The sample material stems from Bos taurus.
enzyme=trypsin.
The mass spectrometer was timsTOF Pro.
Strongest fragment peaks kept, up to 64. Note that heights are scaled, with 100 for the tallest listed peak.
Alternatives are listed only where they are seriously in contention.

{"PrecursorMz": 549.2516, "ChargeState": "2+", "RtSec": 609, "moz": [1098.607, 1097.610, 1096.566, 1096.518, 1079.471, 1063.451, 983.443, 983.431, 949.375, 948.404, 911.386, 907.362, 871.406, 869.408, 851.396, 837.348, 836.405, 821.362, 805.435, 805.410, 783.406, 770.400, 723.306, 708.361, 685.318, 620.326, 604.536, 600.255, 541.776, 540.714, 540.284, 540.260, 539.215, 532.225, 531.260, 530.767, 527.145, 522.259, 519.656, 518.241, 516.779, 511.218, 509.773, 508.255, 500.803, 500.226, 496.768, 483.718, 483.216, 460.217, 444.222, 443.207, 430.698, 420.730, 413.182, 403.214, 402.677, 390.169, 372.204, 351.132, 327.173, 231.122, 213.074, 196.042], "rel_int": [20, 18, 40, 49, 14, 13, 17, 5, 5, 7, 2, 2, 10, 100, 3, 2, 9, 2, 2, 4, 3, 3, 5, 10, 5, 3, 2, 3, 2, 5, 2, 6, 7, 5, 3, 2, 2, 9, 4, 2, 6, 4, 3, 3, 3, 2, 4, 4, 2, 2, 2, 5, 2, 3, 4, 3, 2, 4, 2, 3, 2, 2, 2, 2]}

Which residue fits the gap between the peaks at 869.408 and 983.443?
Between the peaks lies a gap of 114.035, matching asparagine (N), for which the residue mass is 114.043.

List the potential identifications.
NNPSYM(ox)EVK
Match confidence: 98%
Not ruled out: n/a

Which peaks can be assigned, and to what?
y7 869.408, y8 983.443, y6-CH4SO 708.361, y4 522.259, int. YM(ox)EV 539.215, y5 685.318, int. PSYM(ox)EV 723.306, y8-NH3^2 483.718, b4 413.182, y7-CH4SO 805.410, y7-H2O 851.396, y8-H2O^2 483.216

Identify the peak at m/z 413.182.
The ion observed at m/z 413.182 is b4. It represents the first 4 residues (NNPS), charge 1+.

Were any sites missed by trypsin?
There are none.